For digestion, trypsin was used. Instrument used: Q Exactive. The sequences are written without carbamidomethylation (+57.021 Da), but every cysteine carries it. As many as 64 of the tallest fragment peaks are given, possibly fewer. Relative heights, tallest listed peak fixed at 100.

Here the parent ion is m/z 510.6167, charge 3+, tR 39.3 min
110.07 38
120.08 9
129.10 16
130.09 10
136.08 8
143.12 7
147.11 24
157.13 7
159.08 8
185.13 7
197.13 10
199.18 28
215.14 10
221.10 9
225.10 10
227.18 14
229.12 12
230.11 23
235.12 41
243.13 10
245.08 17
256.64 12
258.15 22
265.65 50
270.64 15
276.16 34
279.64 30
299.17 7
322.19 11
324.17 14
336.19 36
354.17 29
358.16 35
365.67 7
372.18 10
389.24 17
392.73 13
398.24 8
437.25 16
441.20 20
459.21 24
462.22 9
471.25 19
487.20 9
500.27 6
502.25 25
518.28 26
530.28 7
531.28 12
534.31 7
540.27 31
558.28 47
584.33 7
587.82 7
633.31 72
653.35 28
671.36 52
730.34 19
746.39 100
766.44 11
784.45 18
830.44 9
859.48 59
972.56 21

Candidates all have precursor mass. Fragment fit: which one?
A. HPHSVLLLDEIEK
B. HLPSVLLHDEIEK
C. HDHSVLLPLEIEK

HPHSVLLLDEIEK, listed as A. Matches among the b and y ions: 18 for A, 6 for B and 4 for C.

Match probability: 0.99
Peak labels: 147.11 is y1 | 276.16 is y2 | 389.24 is y3 | 518.28 is y4 | 633.31 is y5 | 746.39 is y6 | 859.48 is y7 | 972.56 is y8 | 235.12 is b2 | 372.18 is b3 | 459.21 is b4 | 230.11 is b4^2 | 558.28 is b5 | 279.64 is b5^2 | 671.36 is b6 | 336.19 is b6^2 | 784.45 is b7 | 392.73 is b7^2 | 129.10 is y1-H2O | 130.09 is y1-NH3 | 258.15 is y2-H2O | 500.27 is y4-H2O | 354.17 is b3-H2O | 441.20 is b4-H2O | 221.10 is b4-H2O^2 | 540.27 is b5-H2O | 270.64 is b5-H2O^2 | 653.35 is b6-H2O | 766.44 is b7-H2O | 530.28 is a5 | 199.18 is internal LL-CO | 215.14 is internal EI-CO | 225.10 is internal HS | 227.18 is internal LL | 229.12 is internal LD | 243.13 is internal EI | 245.08 is internal DE | 324.17 is internal HSV | 358.16 is internal LDE | 437.25 is internal HSVL | 471.25 is internal LLDE | 487.20 is internal DEIE | 534.31 is internal PHSVL | 110.07 is immonium H